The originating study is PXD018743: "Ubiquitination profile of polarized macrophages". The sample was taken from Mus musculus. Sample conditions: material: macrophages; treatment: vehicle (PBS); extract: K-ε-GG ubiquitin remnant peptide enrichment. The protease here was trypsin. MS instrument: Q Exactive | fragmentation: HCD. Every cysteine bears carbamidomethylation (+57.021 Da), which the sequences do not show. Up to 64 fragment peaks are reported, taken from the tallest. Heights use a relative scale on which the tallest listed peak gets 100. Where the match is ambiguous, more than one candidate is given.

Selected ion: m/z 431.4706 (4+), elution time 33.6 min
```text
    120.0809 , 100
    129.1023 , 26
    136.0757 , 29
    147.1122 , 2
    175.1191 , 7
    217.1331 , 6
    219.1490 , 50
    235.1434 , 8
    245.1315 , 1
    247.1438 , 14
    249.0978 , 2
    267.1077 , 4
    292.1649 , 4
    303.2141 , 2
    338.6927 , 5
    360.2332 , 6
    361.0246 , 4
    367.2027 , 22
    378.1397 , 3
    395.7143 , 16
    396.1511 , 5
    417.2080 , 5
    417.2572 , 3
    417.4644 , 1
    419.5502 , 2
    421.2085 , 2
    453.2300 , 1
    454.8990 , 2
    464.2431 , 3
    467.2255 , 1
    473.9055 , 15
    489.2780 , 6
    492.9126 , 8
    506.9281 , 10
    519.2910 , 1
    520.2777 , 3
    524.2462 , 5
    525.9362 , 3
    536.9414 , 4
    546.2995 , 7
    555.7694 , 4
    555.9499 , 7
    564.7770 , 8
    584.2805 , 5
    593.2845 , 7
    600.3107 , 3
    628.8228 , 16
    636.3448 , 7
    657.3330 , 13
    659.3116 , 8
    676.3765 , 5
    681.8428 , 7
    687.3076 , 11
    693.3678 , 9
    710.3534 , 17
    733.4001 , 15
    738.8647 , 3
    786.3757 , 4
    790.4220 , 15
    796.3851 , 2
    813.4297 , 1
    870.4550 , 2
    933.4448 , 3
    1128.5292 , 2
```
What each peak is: 175.1191 y1 +R, 417.2572 y2 +K[+114.0429], 546.2995 y3 +E, 693.3678 y4 +F, 790.4220 y5 +P, 395.7143 y5 2+, 464.2431 y6 2+ +H, 593.2845 y8 2+ +EE, 657.3330 y9 2+ +K, 738.8647 y10 2+ +Y, 492.9126 y10 3+, 525.9362 y11 3+ +V, 247.1438 b2 +FV, 796.3851 b6, 933.4448 b7 +H, 467.2255 b7 2+, 584.2805 y8-H2O 2+, 219.1490 a2, 249.0978 int. EH-H2O, 267.1077 int. EH, 292.1649 int. YK, 378.1397 int. EEH-H2O, 396.1511 int. EEH, 421.2085 int. YKE, 520.2777 int. VYKE, 524.2462 int. KEEH, 120.0809 immonium F, 136.0757 immonium Y
Peptide: FVYKEEHPFEK[+114.0429]R, probability 0.99
PTMs: a diglycine remnant of ubiquitin on K11; Molecular formula: C80H115N21O22; Calculated mass: 1721.8526 Da; Bond coverage: 10 of 11; Source protein: Gamma-aminobutyric acid receptor-associated protein (Gabarap, Q9DCD6); Protein's organism: Mus musculus; Residues whose order the peaks leave open: none